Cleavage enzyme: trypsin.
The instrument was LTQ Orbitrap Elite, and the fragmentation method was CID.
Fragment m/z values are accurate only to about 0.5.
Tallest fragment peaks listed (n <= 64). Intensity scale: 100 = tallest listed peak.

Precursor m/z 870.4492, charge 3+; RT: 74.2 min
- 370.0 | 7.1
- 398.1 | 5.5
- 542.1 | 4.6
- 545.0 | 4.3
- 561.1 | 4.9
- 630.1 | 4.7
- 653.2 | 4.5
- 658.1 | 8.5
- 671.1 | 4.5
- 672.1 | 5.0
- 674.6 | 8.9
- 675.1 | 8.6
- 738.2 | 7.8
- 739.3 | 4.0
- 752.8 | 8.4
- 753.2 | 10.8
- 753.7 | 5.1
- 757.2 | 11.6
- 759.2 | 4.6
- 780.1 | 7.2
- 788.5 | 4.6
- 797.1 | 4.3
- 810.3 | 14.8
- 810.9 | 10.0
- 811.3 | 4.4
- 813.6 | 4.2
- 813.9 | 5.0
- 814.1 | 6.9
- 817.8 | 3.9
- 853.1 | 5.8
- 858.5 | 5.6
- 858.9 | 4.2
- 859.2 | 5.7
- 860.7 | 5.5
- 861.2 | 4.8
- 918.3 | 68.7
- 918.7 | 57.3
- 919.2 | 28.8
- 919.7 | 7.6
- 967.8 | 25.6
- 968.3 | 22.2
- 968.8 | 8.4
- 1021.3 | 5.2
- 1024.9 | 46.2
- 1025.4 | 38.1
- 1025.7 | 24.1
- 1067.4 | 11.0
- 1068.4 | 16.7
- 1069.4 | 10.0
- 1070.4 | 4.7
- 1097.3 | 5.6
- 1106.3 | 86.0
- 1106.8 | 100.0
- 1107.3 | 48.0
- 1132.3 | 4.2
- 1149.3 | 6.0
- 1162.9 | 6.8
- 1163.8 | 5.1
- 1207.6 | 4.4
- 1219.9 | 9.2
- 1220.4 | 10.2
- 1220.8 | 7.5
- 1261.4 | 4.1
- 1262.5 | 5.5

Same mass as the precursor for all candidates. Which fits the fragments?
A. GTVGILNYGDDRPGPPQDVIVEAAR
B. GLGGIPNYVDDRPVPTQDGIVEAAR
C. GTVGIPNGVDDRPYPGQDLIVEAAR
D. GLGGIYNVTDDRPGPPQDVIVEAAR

The answer is GLGGIYNVTDDRPGPPQDVIVEAAR, option D.

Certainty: 99%
Peak annotations:
398.1: b5
545.0: y5
561.1: b6
658.1: y6
674.6: y13^2+
675.1: b7
753.2: y14^2+
757.2: y7
810.3: y15^2+
918.3: y17^2+
968.3: y18^2+
1024.9: y19^2+
1106.8: y20^2+
1162.9: y21^2+
1220.4: y23^2+
1261.4: b12